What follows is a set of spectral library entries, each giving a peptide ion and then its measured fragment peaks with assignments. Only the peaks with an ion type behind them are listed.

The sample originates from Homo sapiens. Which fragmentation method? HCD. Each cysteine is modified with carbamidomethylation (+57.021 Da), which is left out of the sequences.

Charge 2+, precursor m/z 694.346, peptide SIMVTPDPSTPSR
{173.1285, 23} <a2>
{175.1191, 2} <y1>
{201.1233, 39} <b2>
{203.1208, 11} <int MV-CO>
{213.0861, 2} <int PD>
{231.1161, 8} <int MV>
{314.1534, 2} <b3-H2O>
{322.6698, 2} <y6^2>
{332.1638, 51} <b3>
{359.2029, 8} <y3>
{403.2371, 3} <a4>
{428.7109, 9} <y8^2>
{431.2299, 13} <b4>
{479.2332, 8} <y9^2>
{514.2686, 2} <b5-H2O>
{532.2764, 7} <b5>
{644.3357, 100} <y6>
{759.3639, 3} <y7>
{856.4146, 76} <y8>
{957.4632, 44} <y9>
{1056.5361, 17} <y10>
{1187.5768, 7} <y11>
Probability correct: 99%

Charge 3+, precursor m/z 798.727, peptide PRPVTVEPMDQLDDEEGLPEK
{169.1337, 4} <int PV-CO>
{173.1288, 10} <int VT-CO>
{187.0717, 8} <int EG>
{197.1287, 11} <int PV>
{199.1078, 9} <int EP-CO>
{201.1054, 11} <int PM-CO>
{201.1239, 18} <int VT>
{227.1029, 24} <int EP>
{229.0988, 8} <int PM>
{229.1192, 8} <int VE>
{242.1497, 13} <int QL>
{244.0913, 13} <int DQ>
{254.1623, 19} <b2>
{258.1448, 10} <y2-H2O>
{344.1274, 25} <int PMD>
{373.2093, 100} <y3>
{430.2380, 6} <b8-NH3^2>
{450.2816, 5} <b4>
{472.1886, 16} <int PMDQ>
{533.3208, 8} <b5-H2O>
{543.3146, 12} <y5>
{551.3334, 13} <b5>
{650.4027, 24} <b6>
{672.3524, 10} <y6>
{685.3115, 4} <y12-H2O^2>
{751.4423, 12} <a7>
{779.4427, 97} <b7>
{801.3994, 11} <y7>
{916.4256, 15} <y8>
{1007.5418, 15} <b9>
{1031.4534, 38} <y9>
{1122.5587, 21} <b10>
{1144.5448, 19} <y10>
{1250.6112, 12} <b11>
{1255.5676, 8} <y11-NH3>
{1387.6198, 8} <y12>
Probability correct: 99%

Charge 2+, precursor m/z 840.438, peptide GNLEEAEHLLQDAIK
{129.1030, 35} <y1-H2O>
{130.0871, 30} <y1-NH3>
{147.1136, 87} <y1>
{172.0727, 53} <b2>
{260.1987, 41} <y2>
{285.1573, 47} <b3>
{331.2358, 93} <y3>
{414.1984, 21} <b4>
{446.2636, 42} <y4>
{543.2449, 21} <b5>
{557.2976, 28} <y5-NH3>
{574.3221, 42} <y5>
{633.8386, 27} <y11^2>
{675.3257, 36} <b12^2>
{687.4061, 55} <y6>
{698.3641, 30} <y12^2>
{702.3259, 23} <b13-NH3^2>
{710.8453, 49} <b13^2>
{726.2939, 12} <b7-NH3>
{754.9005, 54} <y13^2>
{800.4921, 44} <y7>
{811.9223, 21} <y14^2>
{831.4330, 66} <prec-H2O^2>
{831.9282, 100} <prec-NH3^2>
{880.3834, 31} <b8>
{937.5408, 76} <y8>
{993.4727, 47} <b9>
{1066.5894, 53} <y9>
{1106.5627, 44} <b10>
{1137.6344, 63} <y10>
{1266.6843, 38} <y11>
{1349.6396, 63} <b12>
{1533.7604, 41} <b14>
Probability correct: 99%

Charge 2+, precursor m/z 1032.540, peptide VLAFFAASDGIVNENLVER
{120.0820, 17} <imm. F>
{185.1660, 8} <a2>
{213.1609, 45} <b2>
{219.1138, 8} <int AF>
{284.1978, 47} <b3>
{366.1817, 19} <int AFF>
{431.2664, 11} <b4>
{437.2206, 16} <int AFFA>
{630.3546, 13} <y5>
{873.4474, 64} <y7>
{972.5117, 100} <y8>
{1142.6233, 78} <y10>
{1257.6499, 14} <y11>
{1344.6848, 85} <y12>
{1415.7139, 70} <y13>
{1486.7578, 67} <y14>
{1633.8358, 51} <y15>
Probability correct: 99%